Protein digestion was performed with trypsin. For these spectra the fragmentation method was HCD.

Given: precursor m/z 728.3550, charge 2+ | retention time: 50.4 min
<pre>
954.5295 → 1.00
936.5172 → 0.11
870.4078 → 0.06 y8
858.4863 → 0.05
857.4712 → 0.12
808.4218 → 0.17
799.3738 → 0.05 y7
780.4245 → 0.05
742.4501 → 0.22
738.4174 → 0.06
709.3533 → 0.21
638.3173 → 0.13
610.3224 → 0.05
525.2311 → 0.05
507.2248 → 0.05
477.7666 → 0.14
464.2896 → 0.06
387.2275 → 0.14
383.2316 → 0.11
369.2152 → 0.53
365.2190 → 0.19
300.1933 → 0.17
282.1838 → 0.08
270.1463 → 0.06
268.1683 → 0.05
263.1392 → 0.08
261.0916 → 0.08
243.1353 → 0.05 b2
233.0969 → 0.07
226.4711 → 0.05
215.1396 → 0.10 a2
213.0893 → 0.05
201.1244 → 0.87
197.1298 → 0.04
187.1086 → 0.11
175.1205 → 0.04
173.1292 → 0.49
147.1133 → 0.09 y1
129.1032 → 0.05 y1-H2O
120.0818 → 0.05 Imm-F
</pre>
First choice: ELETLATSGMFEK, 0.90
Chemical formula: C63H102N14O23S; Error: -0.6 ppm; Observed mass: 1454.695 Da; Residues whose order the peaks leave open: E1-L2, E3-L5, T7-E12